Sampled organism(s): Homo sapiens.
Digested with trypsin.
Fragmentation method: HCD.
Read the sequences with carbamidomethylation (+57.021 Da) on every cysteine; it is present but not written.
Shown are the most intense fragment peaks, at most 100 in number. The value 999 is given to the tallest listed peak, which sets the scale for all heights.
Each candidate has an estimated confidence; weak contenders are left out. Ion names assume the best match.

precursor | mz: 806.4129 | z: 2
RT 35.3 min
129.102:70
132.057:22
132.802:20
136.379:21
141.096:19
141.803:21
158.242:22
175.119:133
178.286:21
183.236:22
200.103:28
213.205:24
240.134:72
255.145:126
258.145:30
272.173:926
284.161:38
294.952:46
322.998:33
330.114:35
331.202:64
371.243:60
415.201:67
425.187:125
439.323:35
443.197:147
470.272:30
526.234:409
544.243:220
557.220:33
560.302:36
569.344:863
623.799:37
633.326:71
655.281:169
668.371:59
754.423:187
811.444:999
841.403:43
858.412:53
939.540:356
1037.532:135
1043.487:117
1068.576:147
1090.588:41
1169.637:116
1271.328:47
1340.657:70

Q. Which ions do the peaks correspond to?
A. [(175.12, "y(1)"), (272.17, "y(2)"), (371.24, "y(3)"), (569.34, "y(5)"), (754.42, "y(7)"), (811.44, "y(8)"), (939.54, "y(9)"), (470.27, "y(9)²⁺"), (1068.58, "y(10)"), (1169.64, "y(11)"), (330.11, "b(3)"), (443.20, "b(4)"), (544.24, "b(5)"), (858.41, "b(8)"), (1043.49, "b(10)"), (1340.66, "b(13)"), (255.15, "y(2)-NH3"), (425.19, "b(4)-H2O"), (526.23, "b(5)-H2O"), (655.28, "b(6)-H2O"), (415.20, "a(4)"), (240.13, "internal EK-H2O"), (258.15, "internal EK")]

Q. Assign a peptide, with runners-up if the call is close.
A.
#1 [Gln->pyro-Glu]-QMSLTEKGGQPTVPR | 99%

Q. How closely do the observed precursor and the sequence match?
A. Against the calculated m/z of 806.4116, the error is +1.6 ppm.

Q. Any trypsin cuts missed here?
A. Missed cleavage count: 1; located after K7.

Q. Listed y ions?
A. y1, y2, y3, y5, y7, y8, y9, y10 and y11.